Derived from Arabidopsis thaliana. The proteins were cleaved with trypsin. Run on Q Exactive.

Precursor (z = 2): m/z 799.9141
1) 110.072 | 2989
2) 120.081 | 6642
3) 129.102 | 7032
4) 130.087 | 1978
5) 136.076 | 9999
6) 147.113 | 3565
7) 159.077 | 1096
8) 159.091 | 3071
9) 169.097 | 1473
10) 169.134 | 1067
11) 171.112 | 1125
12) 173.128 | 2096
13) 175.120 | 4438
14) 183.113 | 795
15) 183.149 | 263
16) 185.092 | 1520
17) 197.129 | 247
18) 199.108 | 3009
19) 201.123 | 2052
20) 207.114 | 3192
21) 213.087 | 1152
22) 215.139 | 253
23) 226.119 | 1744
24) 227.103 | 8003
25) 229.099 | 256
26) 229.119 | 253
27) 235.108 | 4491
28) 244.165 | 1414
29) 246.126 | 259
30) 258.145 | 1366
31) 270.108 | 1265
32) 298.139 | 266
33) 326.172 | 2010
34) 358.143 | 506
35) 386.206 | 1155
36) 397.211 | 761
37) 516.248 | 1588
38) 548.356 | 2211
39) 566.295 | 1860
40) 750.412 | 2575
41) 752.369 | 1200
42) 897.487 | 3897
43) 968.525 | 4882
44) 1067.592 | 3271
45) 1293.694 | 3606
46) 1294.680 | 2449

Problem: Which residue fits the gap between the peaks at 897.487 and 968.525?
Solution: For a gap of 71.038, the match is alanine (A), with residue mass 71.037.

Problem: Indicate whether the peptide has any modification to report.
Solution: No modification to report.

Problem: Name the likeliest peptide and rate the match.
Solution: YAAPEVAFSDILFR
Probability: 99%
Lower-ranked matches: -

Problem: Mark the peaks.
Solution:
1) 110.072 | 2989 [?]
2) 120.081 | 6642 [imm F]
3) 129.102 | 7032 [?]
4) 130.087 | 1978 [?]
5) 136.076 | 9999 [imm Y]
6) 147.113 | 3565 [?]
7) 159.077 | 1096 [?]
8) 159.091 | 3071 [?]
9) 169.097 | 1473 [int. AP]
10) 169.134 | 1067 [?]
11) 171.112 | 1125 [int. VA]
12) 173.128 | 2096 [?]
13) 175.120 | 4438 [y1]
14) 183.113 | 795 [?]
15) 183.149 | 263 [?]
16) 185.092 | 1520 [?]
17) 197.129 | 247 [?]
18) 199.108 | 3009 [int. PE-CO]
19) 201.123 | 2052 [int. EV-CO]
20) 207.114 | 3192 [a2]
21) 213.087 | 1152 [?]
22) 215.139 | 253 [?]
23) 226.119 | 1744 [?]
24) 227.103 | 8003 [int. PE]
25) 229.099 | 256 [?]
26) 229.119 | 253 [int. EV]
27) 235.108 | 4491 [b2]
28) 244.165 | 1414 [?]
29) 246.126 | 259 [?]
30) 258.145 | 1366 [?]
31) 270.108 | 1265 [?]
32) 298.139 | 266 [int. APE]
33) 326.172 | 2010 [int. PEV]
34) 358.143 | 506 [?]
35) 386.206 | 1155 [?]
36) 397.211 | 761 [int. APEV]
37) 516.248 | 1588 [?]
38) 548.356 | 2211 [y4]
39) 566.295 | 1860 [?]
40) 750.412 | 2575 [y6]
41) 752.369 | 1200 [?]
42) 897.487 | 3897 [y7]
43) 968.525 | 4882 [y8]
44) 1067.592 | 3271 [y9]
45) 1293.694 | 3606 [y11]
46) 1294.680 | 2449 [?]